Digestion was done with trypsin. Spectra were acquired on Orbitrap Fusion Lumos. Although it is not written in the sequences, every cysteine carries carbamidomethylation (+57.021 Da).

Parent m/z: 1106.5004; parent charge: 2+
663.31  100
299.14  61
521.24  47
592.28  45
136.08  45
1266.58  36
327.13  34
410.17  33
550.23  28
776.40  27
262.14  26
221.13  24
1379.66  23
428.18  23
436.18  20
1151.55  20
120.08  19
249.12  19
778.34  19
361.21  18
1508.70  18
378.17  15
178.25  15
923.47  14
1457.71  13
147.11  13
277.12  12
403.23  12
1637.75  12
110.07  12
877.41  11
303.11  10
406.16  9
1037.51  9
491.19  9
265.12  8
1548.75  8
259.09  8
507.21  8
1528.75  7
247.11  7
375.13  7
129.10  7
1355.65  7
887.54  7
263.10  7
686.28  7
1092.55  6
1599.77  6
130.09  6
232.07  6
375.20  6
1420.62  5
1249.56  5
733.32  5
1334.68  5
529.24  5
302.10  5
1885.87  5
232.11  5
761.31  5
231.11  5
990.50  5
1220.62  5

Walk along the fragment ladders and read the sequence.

The precursor sits at m/z 1106.5004 with charge 2+, so the neutral mass is 2210.986 Da.

Reading the y ions from the C-terminus, with water plus a proton (19.018) as the start:
y1 147.11: +128.09 = K
y2 262.14: +115.03 = D
y3 361.21: +99.07 = V
y4 521.24: +160.03 = C(+57.02)
y5 592.28: +71.04 = A
y6 663.31: +71.03 = A
y7 776.40: +113.09 = L/I
y8 923.47: +147.07 = F
y9 1037.51: +114.04 = N
y10 1151.55: +114.04 = N
y11 1266.58: +115.03 = D
y12 1379.66: +113.08 = L/I
y13 1508.70: +129.04 = E
y14 1637.75: +129.05 = E
y16 1885.87: +248.12 = possibly F + T (order not shown)
Remaining mass between the last y ion and MH+: 326.12 = a gap consistent with Y + Y

Here is the b series, read from the N-terminus and starting from a proton (1.007):
b2 327.13: +326.12 = a gap consistent with Y + Y
b3 428.18: +101.05 = T

Joining the ladders at b 428.18 and y 1637.75: 147.07 = F

Sequence with mass gaps: <326.12>TFEELDNNFLAACVDK. Each L may be isoleucine.

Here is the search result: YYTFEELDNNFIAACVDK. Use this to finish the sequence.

326.12 Da is YY, whose residues add up to 326.127.
The whole peptide comes to 2210.983 Da, against 2210.986 measured.

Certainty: confident, 99%
Interpreted peaks: 120.08 imm F, 129.10 y1-H2O, 130.09 y1-NH3, 136.08 imm Y, 147.11 y1, 221.13 int(TF-CO), 231.11 int(TF-H2O), 232.07 int(AC), 247.11 int(YT-H2O), 249.12 int(TF), 259.09 int(EE), 262.14 y2, 265.12 int(YT), 277.12 int(FE), 299.14 a2, 303.11 int(AAC), 327.13 b2, 361.21 y3, 375.13 int(CVD), 375.20 int(NFI), 378.17 int(TFE), 406.16 int(FEE), 410.17 b3-H2O, 428.18 b3, 491.19 int(DNNF), 507.21 int(TFEE), 521.24 y4, 592.28 y5, 663.31 y6, 686.28 b5-H2O, 776.40 y7, 923.47 y8, 1037.51 y9, 1151.55 y10, 1249.56 y11-NH3, 1266.58 y11, 1379.66 y12, 1508.70 y13, 1637.75 y14, 1885.87 y16